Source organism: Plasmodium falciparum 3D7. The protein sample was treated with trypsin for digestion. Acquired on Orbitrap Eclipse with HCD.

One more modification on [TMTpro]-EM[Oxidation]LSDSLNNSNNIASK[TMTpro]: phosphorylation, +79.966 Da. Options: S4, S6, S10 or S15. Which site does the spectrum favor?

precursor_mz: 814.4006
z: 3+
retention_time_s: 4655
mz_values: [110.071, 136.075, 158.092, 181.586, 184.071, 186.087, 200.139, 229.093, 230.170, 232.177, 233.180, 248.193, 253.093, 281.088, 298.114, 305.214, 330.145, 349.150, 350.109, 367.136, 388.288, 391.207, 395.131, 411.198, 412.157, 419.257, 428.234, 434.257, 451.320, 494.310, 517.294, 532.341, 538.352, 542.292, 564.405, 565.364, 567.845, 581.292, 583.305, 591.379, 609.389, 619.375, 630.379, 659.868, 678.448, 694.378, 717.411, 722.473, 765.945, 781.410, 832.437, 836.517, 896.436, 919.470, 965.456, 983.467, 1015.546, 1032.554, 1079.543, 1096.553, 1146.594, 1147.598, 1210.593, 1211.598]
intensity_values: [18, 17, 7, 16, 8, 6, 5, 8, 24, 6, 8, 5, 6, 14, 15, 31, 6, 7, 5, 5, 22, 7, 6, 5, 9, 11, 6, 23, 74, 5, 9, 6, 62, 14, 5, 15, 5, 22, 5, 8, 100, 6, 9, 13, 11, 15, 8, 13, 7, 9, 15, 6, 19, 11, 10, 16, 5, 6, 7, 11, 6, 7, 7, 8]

There is a fit between b6 at 983.467, b7 at 1096.553 and b8 at 1210.593 and S10, and none between b6 at 983.467, b7 at 1096.553 and b8 at 1210.593 and S6. S10 fits y2 at 538.352, y3 at 609.389 and y4 at 722.473; the alternative, S15, fails to. Supporting ion data: b5 at 896.436, b6 at 983.467 and b7 at 1096.553. Fit: S10, not S4. The residue carrying it is S10: [TMTpro]-EM[Oxidation]LSDSLNNS[Phospho]NNIASK[TMTpro].

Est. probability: 0.99
Annotated peaks:
451.320,y1
538.352,y2
609.389,y3
722.473,y4
836.517,y5
434.257,b1
581.292,b2
694.378,b3
781.410,b4
896.436,b5
983.467,b6
1096.553,b7
1210.593,b8
591.379,y3-H2O
517.294,b2-CH4SO
630.379,b3-CH4SO
717.411,b4-CH4SO
832.437,b5-CH4SO
919.470,b6-CH4SO
965.456,b6-H2O
1032.554,b7-CH4SO
1146.594,b8-CH4SO
229.093,internal NN
305.214,tag ion
1147.598,b8-CH4SO+i
1211.598,b8+i